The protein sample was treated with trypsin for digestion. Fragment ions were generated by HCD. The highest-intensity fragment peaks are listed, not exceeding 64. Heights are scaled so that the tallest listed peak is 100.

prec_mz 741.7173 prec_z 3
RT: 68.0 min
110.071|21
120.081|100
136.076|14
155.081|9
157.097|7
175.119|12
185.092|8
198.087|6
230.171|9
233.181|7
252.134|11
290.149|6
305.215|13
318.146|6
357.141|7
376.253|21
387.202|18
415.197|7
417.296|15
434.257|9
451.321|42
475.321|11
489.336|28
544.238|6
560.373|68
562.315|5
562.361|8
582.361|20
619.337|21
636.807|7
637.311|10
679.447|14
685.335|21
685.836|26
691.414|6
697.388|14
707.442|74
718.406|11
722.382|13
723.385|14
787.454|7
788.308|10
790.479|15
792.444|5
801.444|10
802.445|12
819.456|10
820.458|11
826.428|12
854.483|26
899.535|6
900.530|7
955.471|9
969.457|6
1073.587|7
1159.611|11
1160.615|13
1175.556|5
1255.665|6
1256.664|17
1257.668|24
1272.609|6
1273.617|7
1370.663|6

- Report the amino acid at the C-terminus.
  Lysine, K.

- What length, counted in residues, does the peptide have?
  14 residues.

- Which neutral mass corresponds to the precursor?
  (m/z − 1.00728) × 3 = 2222.130 Da.

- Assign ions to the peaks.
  {"y1 +K[+304.2071]": 451.32, "y2 +M": 582.36, "y3 +D": 697.39, "y4 +E": 826.43, "y5 +E": 955.47, "y7 +GY": 1175.56, "y8 +P": 1272.61, "y8^2": 636.81, "y9^2 +P": 685.34, "b1 +[+304.2071]-A": 376.25, "b2 +L": 489.34, "b3 +A": 560.37, "b4 +F": 707.44, "b5 +M[+15.9949]": 854.48, "b5-CH4SO": 790.48, "a4": 679.45, "PG internal": 155.08, "PPG internal": 252.13, "PGY internal": 318.15, "PPGY internal": 415.20, "PPGYE internal": 544.24, "F immonium": 120.08, "Y immonium": 136.08, "tag ion": 305.22, "y8^2 13C": 637.31, "y9^2 13C": 685.84, "y8 13C": 1273.62}

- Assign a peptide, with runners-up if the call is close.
  [+304.2071]-ALAFM[+15.9949]PPGYEEDMK[+304.2071]
Match confidence: near certain
Other possibilities: nothing close